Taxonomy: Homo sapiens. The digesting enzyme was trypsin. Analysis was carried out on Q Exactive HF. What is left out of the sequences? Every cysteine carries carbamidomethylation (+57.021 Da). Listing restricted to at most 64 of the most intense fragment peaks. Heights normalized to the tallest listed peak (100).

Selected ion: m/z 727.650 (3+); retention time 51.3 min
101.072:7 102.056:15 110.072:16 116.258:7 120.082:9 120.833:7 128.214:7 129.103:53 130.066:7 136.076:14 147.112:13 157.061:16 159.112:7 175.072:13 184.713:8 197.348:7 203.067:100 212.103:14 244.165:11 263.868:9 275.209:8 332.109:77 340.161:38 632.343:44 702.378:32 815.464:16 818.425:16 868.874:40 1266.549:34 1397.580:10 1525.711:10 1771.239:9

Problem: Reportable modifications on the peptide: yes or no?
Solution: No reportable modification.

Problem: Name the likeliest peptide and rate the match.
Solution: SDELPNQMSMDDWPEMKK - 99%

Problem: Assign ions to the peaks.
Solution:
147.112  y1
275.209  y2
632.343  y5
818.425  y6
1266.549  y10
1397.580  y11
868.874  y14++
203.067  b2
332.109  b3
129.103  y1-H2O
175.072  a2
212.103  PN internal
340.161  PNQ internal
101.072  imm. Q
102.056  imm. E

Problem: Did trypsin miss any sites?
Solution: 1 in total, after K17.

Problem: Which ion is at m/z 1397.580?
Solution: What appears at m/z 1397.580 is y11, namely the last 11 residues (MSMDDWPEMKK), charge 1+.

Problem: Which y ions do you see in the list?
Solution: y1, y2, y5, y6, y10, y11 and y14.